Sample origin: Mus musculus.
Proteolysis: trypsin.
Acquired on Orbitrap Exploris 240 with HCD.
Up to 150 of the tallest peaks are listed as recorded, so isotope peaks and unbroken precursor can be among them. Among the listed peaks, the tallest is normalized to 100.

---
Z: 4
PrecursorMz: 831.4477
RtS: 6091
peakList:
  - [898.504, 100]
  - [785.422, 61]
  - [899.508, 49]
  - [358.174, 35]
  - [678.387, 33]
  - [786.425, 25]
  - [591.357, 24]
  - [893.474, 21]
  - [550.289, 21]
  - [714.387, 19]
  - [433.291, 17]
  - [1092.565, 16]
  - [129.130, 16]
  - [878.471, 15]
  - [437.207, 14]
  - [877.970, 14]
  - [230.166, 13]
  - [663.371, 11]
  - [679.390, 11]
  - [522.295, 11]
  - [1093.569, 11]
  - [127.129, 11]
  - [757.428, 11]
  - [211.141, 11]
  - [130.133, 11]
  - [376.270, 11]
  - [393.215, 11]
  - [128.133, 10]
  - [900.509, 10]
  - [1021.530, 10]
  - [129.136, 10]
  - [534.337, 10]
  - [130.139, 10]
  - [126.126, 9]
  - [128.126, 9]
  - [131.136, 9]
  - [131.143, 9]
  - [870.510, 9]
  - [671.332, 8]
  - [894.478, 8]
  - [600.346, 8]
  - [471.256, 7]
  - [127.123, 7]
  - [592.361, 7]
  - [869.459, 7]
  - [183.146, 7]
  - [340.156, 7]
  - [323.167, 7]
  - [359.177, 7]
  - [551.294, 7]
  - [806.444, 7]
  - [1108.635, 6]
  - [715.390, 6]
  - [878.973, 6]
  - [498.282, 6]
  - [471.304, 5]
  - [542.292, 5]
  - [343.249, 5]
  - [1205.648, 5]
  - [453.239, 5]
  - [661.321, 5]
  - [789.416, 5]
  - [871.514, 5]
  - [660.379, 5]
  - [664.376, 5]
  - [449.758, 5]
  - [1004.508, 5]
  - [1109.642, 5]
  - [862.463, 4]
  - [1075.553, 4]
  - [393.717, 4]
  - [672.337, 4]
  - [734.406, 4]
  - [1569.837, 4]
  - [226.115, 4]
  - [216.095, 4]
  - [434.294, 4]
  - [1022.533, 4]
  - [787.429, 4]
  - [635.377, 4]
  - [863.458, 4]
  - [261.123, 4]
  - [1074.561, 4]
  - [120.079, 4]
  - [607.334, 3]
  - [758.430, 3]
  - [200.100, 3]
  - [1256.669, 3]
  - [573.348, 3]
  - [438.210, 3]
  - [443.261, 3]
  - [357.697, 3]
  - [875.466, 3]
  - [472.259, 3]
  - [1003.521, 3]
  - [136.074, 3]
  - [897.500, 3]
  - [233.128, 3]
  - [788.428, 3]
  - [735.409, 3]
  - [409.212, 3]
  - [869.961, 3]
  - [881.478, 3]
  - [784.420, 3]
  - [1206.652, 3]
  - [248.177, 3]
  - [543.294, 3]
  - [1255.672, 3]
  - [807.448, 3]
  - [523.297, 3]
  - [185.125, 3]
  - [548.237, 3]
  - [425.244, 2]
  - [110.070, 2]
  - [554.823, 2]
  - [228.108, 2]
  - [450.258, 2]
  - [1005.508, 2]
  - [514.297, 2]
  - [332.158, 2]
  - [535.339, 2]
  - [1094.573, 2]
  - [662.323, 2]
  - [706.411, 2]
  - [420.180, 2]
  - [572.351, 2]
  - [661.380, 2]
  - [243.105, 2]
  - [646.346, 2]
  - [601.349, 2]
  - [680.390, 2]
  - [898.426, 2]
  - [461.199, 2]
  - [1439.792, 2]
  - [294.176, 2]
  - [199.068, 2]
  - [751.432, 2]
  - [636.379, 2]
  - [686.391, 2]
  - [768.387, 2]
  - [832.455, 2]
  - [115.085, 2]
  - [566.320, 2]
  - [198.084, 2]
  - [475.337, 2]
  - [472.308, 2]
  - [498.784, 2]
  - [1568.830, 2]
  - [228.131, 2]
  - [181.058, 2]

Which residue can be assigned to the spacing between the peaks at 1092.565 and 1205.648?
Gap: 113.083 | Match: leucine or isoleucine (L/I) | Residue mass: 113.084

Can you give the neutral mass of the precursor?
Result 3321.762 Da; calc: (m/z − 1.00728) × 4.

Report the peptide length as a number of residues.
27 residues in total.

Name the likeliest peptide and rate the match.
[TMT6plex]-IQENALPLM[Oxidation]LAEPPQNLIAQSQSGTGK[TMT6plex]
Match confidence: near certain

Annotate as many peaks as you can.
376.27 = y1, 433.29 = y2, 534.34 = y3, 591.36 = y4, 678.39 = y5, 806.44 = y6, 893.47 = y7, 1021.53 = y8, 1092.57 = y9, 1205.65 = y10, 877.97 = y15++, 343.25 = b1, 471.30 = b2, 600.35 = b3, 714.39 = b4, 785.42 = b5, 898.50 = b6, 1108.64 = b8, 1255.67 = b9, 1439.79 = b11, 1568.83 = b12, 573.35 = y4-H2O, 660.38 = y5-H2O, 789.42 = y6-NH3, 875.47 = y7-H2O, 1003.52 = y8-H2O, 1004.51 = y8-NH3, 1074.56 = y9-H2O, 869.46 = y15-NH3++, 881.48 = b6-NH3, 572.35 = a3, 686.39 = a4, 757.43 = a5, 870.51 = a6, 183.15 = LP-CO internal, 185.13 = AL internal, 198.08 = QS-H2O internal, 200.10 = AQ internal, 211.14 = LP internal, 216.10 = QS internal, 226.12 = PQ internal, 228.13 = NL internal, 233.13 = LM[Oxidation]-CO internal, 243.11 = QN internal, 261.12 = LM[Oxidation] internal, 323.17 = PPQ internal, 332.16 = M[Oxidation]LA internal, 340.16 = PQN internal, 358.17 = PLM[Oxidation] internal, 437.21 = PPQN internal, 453.24 = PQNL internal, 461.20 = M[Oxidation]LAE internal, 471.26 = LPLM[Oxidation] internal, 542.29 = PLM[Oxidation]LA internal, 550.29 = PPQNL internal, 566.32 = PQNLI internal, 663.37 = PPQNLI internal, 671.33 = PLM[Oxidation]LAE internal, 230.17 = cleaved tag, 126.13 = tag reporter, 127.12 = tag reporter, 127.13 = tag reporter, 128.13 = tag reporter, 128.13 = tag reporter, 129.13 = tag reporter, 129.14 = tag reporter, 130.13 = tag reporter, 130.14 = tag reporter, 131.14 = tag reporter, 131.14 = tag reporter, 359.18 = PLM[Oxidation] internal 13C, 434.29 = y2 13C, 438.21 = PPQN internal 13C, 472.26 = LPLM[Oxidation] internal 13C, 472.31 = b2 13C, 535.34 = y3 13C, 543.29 = PLM[Oxidation]LA internal 13C, 551.29 = PPQNL internal 13C, 592.36 = y4 13C, 601.35 = b3 13C, 661.38 = y5-H2O 13C, 664.38 = PPQNLI internal 13C, 672.34 = PLM[Oxidation]LAE internal 13C, 679.39 = y5 13C, 680.39 = y5 13C2, 715.39 = b4 13C, 758.43 = a5 13C, 786.43 = b5 13C, 787.43 = b5 13C2, 788.43 = b5 13C3, 807.45 = y6 13C, 869.96 = y15-NH3++ 13C, 871.51 = a6 13C, 878.47 = y15++ 13C, 878.97 = y15++ 13C2, 894.48 = y7 13C, 899.51 = b6 13C, 900.51 = b6 13C2, 1005.51 = y8-NH3 13C, 1022.53 = y8 13C, 1093.57 = y9 13C, 1094.57 = y9 13C2, 1109.64 = b8 13C, 1206.65 = y10 13C, 1256.67 = b9 13C

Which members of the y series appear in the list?
y1, y2, y3, y4, y5, y6, y7, y8, y9, y10 and y15.